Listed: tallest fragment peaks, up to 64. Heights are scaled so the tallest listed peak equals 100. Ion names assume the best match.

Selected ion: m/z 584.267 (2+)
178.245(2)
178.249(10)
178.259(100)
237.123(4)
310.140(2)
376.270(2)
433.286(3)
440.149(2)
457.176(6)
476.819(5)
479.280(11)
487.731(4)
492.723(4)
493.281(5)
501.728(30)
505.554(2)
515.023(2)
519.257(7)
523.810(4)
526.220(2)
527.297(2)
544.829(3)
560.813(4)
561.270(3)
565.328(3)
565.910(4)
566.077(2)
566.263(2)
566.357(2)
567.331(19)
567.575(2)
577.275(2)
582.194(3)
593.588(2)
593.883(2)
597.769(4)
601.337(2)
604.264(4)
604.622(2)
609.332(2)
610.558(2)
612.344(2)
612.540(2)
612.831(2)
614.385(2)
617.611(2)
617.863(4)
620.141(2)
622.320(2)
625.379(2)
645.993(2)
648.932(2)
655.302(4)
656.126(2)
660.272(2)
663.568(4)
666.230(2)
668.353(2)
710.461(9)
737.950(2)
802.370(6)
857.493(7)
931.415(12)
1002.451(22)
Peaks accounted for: 237.123 = y2 | 655.302 = b5 | 802.370 = b6 | 931.415 = b7 | 1002.451 = b8 | 501.728 = b8^2 | 492.723 = b8-H2O^2
Sequence: SHWPFFEAF
Conf.: 99%
Monoisotopic mass: 1166.5185 Da
Backbone bonds with an ion: 4 of 8
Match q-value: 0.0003
Species: Homo sapiens
Precursor neutral mass: 1166.519 Da

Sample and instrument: The sample was obtained from Homo sapiens. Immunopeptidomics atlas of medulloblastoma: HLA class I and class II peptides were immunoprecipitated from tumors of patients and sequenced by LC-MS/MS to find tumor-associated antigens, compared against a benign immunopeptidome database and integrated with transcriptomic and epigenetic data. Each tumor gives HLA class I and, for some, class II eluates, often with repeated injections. The sample: material: brain tumor tissue; clinical group: medulloblastoma; extract: HLA class I immunoprecipitation (W6/32). The peptides went into the measurement without being digested by a protease. Instrument and fragmentation method: Orbitrap Fusion Lumos, CID.